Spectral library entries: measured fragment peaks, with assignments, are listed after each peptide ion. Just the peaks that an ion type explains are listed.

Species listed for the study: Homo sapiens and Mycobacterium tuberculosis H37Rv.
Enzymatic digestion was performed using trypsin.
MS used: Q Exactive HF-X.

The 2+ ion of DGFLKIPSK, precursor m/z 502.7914
```text
{101.108, 14} = immonium K
{120.081, 999} = immonium F
{129.102, 521} = y1-18
{130.086, 186} = y1-17
{145.060, 57} = a2
{147.112, 240} = y1
{157.097, 21} = int. PS-28
{173.055, 67} = b2
{177.102, 59} = int. GF-28
{183.149, 22} = int. IP-28
{185.092, 38} = int. PS
{205.097, 28} = int. GF
{211.143, 19} = int. IP
{216.134, 35} = y2-18
{233.164, 69} = int. FL-28
{234.144, 136} = y2
{242.186, 113} = int. LK
{261.159, 26} = int. FL
{292.128, 39} = a3
{313.186, 120} = y3-18
{320.123, 304} = b3
{331.196, 699} = y3
{343.232, 56} = y6^2
{355.269, 33} = int. LKI
{389.253, 16} = int. FLK
{405.211, 16} = a4
{416.766, 85} = y7^2
{426.269, 33} = y4-18
{433.207, 87} = b4
{444.280, 186} = y4
{493.786, 64} = prec-18^2
{494.281, 25} = prec-17^2
{554.364, 28} = y5-18
{561.301, 45} = b5
{572.375, 204} = y5
{646.389, 21} = a6
{656.376, 77} = b6-18
{667.448, 23} = y6-18
{674.385, 207} = b6
{685.458, 232} = y6
{771.437, 19} = b7
{832.527, 25} = y7
{858.468, 19} = b8
```
Confidence: 99%